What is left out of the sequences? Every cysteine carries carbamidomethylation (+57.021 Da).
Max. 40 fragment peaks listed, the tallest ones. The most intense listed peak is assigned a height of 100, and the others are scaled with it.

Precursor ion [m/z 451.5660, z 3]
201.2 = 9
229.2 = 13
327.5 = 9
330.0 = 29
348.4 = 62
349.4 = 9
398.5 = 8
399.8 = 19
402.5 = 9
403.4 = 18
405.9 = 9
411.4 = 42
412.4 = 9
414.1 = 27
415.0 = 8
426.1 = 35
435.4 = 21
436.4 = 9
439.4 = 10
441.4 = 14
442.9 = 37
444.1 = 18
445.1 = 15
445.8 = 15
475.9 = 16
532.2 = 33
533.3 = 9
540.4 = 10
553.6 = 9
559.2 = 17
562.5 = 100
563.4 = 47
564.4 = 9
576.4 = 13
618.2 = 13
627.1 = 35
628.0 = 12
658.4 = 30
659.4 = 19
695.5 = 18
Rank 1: RISSDVYEEVR (secure, 99%)
Elemental formula: C57H93N17O21 | Theoretical neutral mass: 1351.6732 Da | Protein's organism: Leishmania infantum | Stretches of unproven order: R1-D5, V10-R11
Fragment assignments: [(403.4, "y3+"), (532.2, "y4+"), (695.5, "y5+"), (348.4, "y5++"), (559.2, "b5+"), (658.4, "b6+"), (330.0, "b6++"), (411.4, "b7++"), (475.9, "b8++"), (540.4, "b9++"), (445.8, "precursor-H2O+++"), (533.3, "y4+ 13C")]

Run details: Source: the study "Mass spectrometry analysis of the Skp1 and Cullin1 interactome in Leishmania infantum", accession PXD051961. Derived from Leishmania infantum. Recorded for this sample: material: promastigote cells; genotype: parental Cas9 T7 (untagged control); treatment: anti-myc pull-down, no bait (control); extract: anti-myc immunoprecipitate, on-bead tryptic digest. The protease here was trypsin. Spectra were acquired by CID fragmentation; the instrument was LTQ Orbitrap Velos. MS2 resolution: low (0.5 m/z tolerance).